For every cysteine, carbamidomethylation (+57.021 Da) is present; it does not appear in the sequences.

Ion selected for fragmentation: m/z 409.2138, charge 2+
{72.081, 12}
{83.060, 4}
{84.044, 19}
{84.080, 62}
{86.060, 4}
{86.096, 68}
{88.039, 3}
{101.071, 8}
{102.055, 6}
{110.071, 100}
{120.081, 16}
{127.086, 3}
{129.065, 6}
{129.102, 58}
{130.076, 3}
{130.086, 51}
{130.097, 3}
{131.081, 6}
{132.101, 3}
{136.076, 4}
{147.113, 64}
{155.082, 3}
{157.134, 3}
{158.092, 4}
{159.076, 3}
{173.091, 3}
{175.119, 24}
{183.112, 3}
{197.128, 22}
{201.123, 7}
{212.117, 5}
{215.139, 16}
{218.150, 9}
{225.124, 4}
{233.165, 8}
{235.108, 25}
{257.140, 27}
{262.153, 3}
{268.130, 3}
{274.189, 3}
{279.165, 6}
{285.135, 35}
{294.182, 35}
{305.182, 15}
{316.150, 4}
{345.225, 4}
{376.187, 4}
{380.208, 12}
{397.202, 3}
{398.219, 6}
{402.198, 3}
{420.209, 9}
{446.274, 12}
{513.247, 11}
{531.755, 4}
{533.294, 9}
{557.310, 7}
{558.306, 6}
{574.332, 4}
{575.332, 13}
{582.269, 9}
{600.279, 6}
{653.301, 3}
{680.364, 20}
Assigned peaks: 147.113 [y1], 218.150 [y2], 305.182 [y3], 420.209 [y4], 533.294 [y5], 680.364 [y6], 285.135 [b2], 398.219 [b3], 513.247 [b4], 600.279 [b5], 129.102 [y1-H2O], 130.086 [y1-NH3], 201.123 [y2-NH3], 402.198 [y4-H2O], 380.208 [b3-H2O], 582.269 [b5-H2O], 653.301 [b6-H2O], 257.140 [a2], 131.081 [int(SA-CO)], 159.076 [int(SA)], 316.150 [int(LDS)], 376.187 [int(FLD)], 84.080 [imm. K-NH3], 86.096 [imm. L/I], 88.039 [imm. D], 110.071 [imm. H], 120.081 [imm. F]
Best match: HFLDSAK (0.99)
Modifications: none
Elemental formula: C37H56N10O11
Monoisotopic mass: 816.4130 Da
Precursor error: +0.1 ppm
Explained intensity: 67%
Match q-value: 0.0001
Source protein: Amine oxidase domain-containing protein (KIW84_015059, A0A9D5BPR0)
Species: Pisum sativum
Neutral mass: 816.413 Da

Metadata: The material is from Lathyrus oleraceus. Experimental condition: material: chloroplast membrane fraction; extract: sucrose gradient membrane fraction, in-gel tryptic digest. The digest was prepared with trypsin. The spectra were recorded on Orbitrap Eclipse.